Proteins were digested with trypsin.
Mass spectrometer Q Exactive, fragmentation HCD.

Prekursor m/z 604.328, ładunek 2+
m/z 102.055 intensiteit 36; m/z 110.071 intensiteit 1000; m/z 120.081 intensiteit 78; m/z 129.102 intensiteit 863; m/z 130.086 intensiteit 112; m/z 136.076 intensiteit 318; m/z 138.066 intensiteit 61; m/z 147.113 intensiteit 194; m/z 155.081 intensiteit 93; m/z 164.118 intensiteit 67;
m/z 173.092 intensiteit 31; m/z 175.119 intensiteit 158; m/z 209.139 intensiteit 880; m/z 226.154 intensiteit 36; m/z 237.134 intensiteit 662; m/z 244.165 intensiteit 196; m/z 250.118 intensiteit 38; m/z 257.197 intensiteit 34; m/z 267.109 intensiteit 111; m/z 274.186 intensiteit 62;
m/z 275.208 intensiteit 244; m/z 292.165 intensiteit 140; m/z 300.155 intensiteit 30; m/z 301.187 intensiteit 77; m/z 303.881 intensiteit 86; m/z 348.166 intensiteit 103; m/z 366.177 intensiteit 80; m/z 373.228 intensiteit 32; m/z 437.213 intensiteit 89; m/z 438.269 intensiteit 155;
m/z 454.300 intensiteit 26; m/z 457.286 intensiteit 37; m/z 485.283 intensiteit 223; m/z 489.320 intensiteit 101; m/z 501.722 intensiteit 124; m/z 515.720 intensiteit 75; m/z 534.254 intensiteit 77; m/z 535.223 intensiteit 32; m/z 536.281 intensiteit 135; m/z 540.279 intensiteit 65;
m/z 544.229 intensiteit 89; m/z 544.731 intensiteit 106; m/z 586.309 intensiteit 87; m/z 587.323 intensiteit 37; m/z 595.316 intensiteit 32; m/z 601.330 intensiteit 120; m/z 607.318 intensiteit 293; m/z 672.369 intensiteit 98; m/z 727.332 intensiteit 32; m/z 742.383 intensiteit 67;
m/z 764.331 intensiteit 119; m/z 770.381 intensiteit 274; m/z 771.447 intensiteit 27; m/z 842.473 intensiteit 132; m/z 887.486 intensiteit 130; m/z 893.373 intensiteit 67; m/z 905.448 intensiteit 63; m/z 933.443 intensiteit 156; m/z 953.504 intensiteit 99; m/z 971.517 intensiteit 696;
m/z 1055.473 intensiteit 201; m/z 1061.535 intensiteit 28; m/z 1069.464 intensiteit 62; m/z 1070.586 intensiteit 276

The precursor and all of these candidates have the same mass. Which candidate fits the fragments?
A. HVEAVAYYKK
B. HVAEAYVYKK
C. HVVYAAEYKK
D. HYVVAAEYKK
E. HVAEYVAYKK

Answer: A

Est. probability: 99%
Interpreted peaks:
147.11 → y1
275.21 → y2
438.27 → y3
601.33 → y4
672.37 → y5
842.47 → y7
971.52 → y8
1070.59 → y9
237.13 → b2
366.18 → b3
437.21 → b4
536.28 → b5
607.32 → b6
770.38 → b7
933.44 → b8
1061.54 → b9
129.10 → y1-H2O
130.09 → y1-NH3
257.20 → y2-H2O
953.50 → y8-H2O
348.17 → b3-H2O
209.14 → a2
742.38 → a7
905.45 → a8
595.32 → precursor-H2O 2+
292.17 → int. YK
300.16 → int. VEA
102.06 → immonium E
110.07 → immonium H
136.08 → immonium Y